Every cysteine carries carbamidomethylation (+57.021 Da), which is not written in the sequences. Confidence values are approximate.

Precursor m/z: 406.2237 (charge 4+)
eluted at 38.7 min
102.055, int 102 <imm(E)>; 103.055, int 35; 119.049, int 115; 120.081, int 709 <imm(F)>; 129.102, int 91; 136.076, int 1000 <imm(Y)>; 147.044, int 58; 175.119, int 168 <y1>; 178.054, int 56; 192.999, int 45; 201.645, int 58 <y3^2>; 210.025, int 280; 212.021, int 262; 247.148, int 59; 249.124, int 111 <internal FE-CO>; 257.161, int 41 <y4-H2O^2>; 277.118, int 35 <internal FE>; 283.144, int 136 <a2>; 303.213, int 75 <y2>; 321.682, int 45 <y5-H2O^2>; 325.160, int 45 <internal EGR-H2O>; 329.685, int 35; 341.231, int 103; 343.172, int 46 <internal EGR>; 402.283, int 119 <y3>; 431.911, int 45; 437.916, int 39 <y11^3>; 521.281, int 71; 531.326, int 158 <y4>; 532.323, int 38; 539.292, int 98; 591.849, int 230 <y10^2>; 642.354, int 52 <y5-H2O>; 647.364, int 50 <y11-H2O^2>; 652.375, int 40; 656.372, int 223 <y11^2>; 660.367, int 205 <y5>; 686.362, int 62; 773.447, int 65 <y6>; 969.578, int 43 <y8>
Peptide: YFEGRPVIEEVKR (99%)
PTMs: none
Molecular formula: C74H116N20O21
Theoretical neutral mass: 1620.8624 Da
Precursor error: +2.0 ppm
Intensity explained: 72%
Bond coverage: 9 of 12
Measured neutral mass: 1620.866 Da
Order not shown by the fragments: Y1-F2, G4-R5, P6-V7

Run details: Digestion protease: trypsin.